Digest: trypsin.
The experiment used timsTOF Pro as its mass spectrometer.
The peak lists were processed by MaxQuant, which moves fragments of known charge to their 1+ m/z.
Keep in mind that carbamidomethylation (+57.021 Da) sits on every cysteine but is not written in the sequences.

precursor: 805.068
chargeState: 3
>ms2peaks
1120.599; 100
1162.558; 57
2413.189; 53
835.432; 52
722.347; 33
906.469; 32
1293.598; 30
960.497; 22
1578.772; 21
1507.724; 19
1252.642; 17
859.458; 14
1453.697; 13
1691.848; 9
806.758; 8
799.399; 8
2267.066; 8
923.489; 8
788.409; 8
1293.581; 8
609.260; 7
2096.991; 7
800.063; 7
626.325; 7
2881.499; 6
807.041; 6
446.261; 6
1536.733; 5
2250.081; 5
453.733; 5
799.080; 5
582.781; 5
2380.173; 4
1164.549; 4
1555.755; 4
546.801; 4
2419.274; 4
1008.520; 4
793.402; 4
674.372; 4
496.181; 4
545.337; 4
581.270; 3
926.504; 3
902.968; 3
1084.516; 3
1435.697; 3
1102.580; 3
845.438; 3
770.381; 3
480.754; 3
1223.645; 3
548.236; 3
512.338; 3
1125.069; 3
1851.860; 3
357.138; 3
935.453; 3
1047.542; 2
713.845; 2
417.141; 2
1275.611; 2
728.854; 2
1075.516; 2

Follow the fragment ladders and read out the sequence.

Precursor m/z = 805.068, charge = 3+, neutral mass = 2412.182 Da.

y ladder, read from the C-terminal end, beginning with water plus a proton (19.018):
y? 446.261: +427.243 = residues left unassigned
y? 545.337: +99.076 = V
y? 674.372: +129.035 = E
y? 788.409: +114.037 = N
y? 859.458: +71.049 = A
y? 960.497: +101.039 = T
y? 1047.542: +87.045 = S
y? 1162.558: +115.016 = D
y? 1293.598: +131.040 = M
y? 1507.724: +214.126 = a gap consistent with L/I + T
y? 1578.772: +71.048 = A
y? 1691.848: +113.076 = L/I
End of the y ladder to MH+: 721.34 = residues left unassigned

b-ion series, N-terminus onward, starting at 1.007 (a proton):
b? 496.181: +495.174 = residues left unassigned
b? 609.260: +113.079 = L/I
b? 722.347: +113.087 = L/I
b? 835.432: +113.085 = L/I
b? 906.469: +71.037 = A
b? 1120.599: +214.130 = a gap consistent with L/I + T
b? 1453.697: +333.098 = a gap consistent with M(+15.99) + W
b? 2096.991: +643.294 = residues left unassigned
What is left from the last b ion to MH+ less water: 298.19 = residues left unassigned

b 2096.991 plus y 446.261 differs from the neutral mass plus two protons by 129.06 = E

Together the steps give [gap 495.174]LLLA[gap 214.130]MDSTANEVE[gap 298.19], with each open stretch written as its mass. Read L as L or I.

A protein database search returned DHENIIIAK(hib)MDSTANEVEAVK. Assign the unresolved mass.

DHEN weighs 495.171, for the gap of 495.174.
K(hib) weighs 214.132, for the gap of 214.130.
AVK weighs 298.200, for the gap of 298.19.
Whole peptide: calculated 2412.184 Da, measured 2412.182.

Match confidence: probable
Peak labels: 446.261 [y4], 545.337 [y5], 674.372 [y6], 788.409 [y7], 859.458 [y8], 960.497 [y9], 480.754 [y9 2+], 1047.542 [y10], 1162.558 [y11], 1293.598 [y12], 1507.724 [y13], 1578.772 [y14], 1691.848 [y15], 902.968 [y16 2+], 496.181 [b4], 609.260 [b5], 722.347 [b6], 835.432 [b7], 906.469 [b8], 453.733 [b8 2+], 1120.599 [b9], 626.325 [b10 2+], 1453.697 [b12], 2096.991 [b18], 1084.516 [b19 2+], 2267.066 [b20], 1102.580 [b9-H2O], 1435.697 [b12-H2O], 1536.733 [b13-H2O], 1851.860 [b16-NH3], 1075.516 [b19-H2O 2+], 2250.081 [b20-NH3], 581.270 [a5], 799.399 [precursor-NH3 3+], 2413.189 [precursor], 548.236 [internal-K(hib)MDS]